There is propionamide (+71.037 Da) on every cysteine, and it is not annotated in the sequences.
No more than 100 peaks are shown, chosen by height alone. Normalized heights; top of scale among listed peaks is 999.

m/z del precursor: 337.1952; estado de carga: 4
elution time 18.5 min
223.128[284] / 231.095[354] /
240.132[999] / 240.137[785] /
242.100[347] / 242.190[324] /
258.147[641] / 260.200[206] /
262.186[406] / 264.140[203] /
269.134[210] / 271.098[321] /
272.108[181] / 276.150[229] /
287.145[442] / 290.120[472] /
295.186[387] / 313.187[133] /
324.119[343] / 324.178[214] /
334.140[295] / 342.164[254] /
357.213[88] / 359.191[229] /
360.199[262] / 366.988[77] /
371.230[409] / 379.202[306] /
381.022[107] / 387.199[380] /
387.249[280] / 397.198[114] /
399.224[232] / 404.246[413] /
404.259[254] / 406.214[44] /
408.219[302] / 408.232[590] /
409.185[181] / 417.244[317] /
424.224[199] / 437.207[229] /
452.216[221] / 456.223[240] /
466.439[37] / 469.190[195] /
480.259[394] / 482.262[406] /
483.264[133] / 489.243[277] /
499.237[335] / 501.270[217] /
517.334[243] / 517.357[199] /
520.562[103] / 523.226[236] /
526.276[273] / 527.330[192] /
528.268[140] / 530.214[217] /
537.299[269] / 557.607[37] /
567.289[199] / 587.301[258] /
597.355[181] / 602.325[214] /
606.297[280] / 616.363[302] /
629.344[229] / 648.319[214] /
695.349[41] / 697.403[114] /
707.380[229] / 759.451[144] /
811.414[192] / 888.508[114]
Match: VKETELELKEK (0.98)
Modifications: none
Elemental formula: C59H104N14O21
Monoisotopic mass: 1344.7500 Da
Precursor mass error: +1.2 ppm
Bond coverage: 6 of 10
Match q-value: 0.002
Order not fixed by the main ion series: V1-E3, L6-E7, E10-K11
Identified fragments:
| m/z | ion |
|---|---|
| 258.147 | y2-H2O |
| 276.150 | y2 |
| 357.213 | b3 |
| 371.230 | y6-H2O(2+) |
| 404.246 | y3 |
| 406.214 | b7-H2O(2+) |
| 517.334 | y4 |
| 587.301 | b5 |
| 629.344 | y5-NH3 |
| 759.451 | y6 |
| 811.414 | b7-H2O |
| 888.508 | y7 |

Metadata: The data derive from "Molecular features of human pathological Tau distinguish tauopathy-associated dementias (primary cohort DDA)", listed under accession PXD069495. Species: Homo sapiens. Experimental condition: material: cerebral cortex; clinical group: Alzheimer disease; extract: sarkosyl-insoluble fraction. The enzyme used for digestion was trypsin. Run on timsTOF Pro.